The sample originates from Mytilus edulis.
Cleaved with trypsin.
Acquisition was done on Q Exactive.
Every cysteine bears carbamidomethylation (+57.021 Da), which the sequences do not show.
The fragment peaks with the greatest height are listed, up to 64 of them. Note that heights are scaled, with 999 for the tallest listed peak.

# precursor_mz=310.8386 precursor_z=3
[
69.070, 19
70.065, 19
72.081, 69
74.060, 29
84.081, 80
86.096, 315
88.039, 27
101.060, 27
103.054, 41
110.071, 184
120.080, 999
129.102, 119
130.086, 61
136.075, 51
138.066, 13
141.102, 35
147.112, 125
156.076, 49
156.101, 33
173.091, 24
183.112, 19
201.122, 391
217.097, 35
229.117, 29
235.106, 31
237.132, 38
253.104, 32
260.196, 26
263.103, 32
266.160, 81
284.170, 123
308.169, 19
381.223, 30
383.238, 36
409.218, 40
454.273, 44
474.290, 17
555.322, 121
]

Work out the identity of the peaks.
Imm-F: 120.08
int DI-CO: 201.12
Imm-L/I: 86.10
Imm-H: 110.07
y1: 147.11
y2: 284.17
y5: 555.32
y1-H2O: 129.10
y2-H2O: 266.16
Imm-K-NH3: 84.08
Imm-V: 72.08
y1-NH3: 130.09
y4: 454.27
int TAVH: 409.22
int VH: 237.13
y3: 383.24
b2: 263.10
a2: 235.11
int DI: 229.12
y1++: 74.06
Imm-D: 88.04
int TA: 173.09
int AVH: 308.17

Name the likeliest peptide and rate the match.
#1 FDITAVHK (confident, 99%)

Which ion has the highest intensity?
The peak at m/z 120.080 belongs to Imm-F, i.e. the immonium ion of phenylalanine.

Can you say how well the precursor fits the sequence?
From the calculated m/z, 310.8396, an error of -3.3 ppm follows.

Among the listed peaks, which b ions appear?
b2.

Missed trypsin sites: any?
Missed cleavages: none.